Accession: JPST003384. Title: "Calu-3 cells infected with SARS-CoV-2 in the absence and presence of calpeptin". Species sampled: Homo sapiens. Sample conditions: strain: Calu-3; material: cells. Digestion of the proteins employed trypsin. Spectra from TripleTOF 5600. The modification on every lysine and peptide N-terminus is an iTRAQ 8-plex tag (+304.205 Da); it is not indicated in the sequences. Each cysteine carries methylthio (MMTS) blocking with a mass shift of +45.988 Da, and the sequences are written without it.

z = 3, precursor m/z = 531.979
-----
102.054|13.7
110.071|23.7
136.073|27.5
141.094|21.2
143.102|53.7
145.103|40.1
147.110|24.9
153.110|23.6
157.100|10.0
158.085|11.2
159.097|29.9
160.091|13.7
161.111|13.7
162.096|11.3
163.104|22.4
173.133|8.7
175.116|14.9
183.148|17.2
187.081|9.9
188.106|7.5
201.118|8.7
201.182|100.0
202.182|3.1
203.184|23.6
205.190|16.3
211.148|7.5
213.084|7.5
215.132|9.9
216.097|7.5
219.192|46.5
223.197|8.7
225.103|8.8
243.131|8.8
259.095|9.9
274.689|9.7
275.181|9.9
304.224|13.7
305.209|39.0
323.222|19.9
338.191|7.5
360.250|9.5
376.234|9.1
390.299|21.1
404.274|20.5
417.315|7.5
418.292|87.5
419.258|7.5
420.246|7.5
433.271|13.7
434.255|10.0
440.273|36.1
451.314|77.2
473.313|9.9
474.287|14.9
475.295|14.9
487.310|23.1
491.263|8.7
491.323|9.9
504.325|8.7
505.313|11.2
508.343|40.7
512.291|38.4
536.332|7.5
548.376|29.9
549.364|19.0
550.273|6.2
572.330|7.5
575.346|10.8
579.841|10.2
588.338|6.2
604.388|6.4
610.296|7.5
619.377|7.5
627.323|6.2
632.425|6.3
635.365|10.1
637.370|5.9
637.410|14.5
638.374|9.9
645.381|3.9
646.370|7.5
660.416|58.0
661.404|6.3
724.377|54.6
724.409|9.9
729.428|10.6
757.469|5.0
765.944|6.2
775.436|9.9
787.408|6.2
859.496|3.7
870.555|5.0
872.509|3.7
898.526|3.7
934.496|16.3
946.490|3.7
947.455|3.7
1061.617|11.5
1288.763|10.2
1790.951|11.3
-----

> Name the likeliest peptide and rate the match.
LIEPIPDSHIR, very high

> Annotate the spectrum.
y1: 175.12
y4: 512.29
y5: 627.32
y6: 724.38
y8: 934.50
b1: 418.29
b3: 660.42
b4: 757.47
b5: 870.56
y5-NH3: 610.30
a1: 390.30
a3: 632.43
imm. E: 102.05
imm. H: 110.07
cleaved tag: 305.21

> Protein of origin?
E3 ubiquitin-protein ligase Midline-1 (MID1, O15344), residues 161 to 171.

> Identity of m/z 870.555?
m/z 870.555 = b5; the first 5 residues (LIEPI), charge 1+.

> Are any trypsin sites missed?
None present.

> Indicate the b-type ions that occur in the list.
b1, b3, b4 and b5.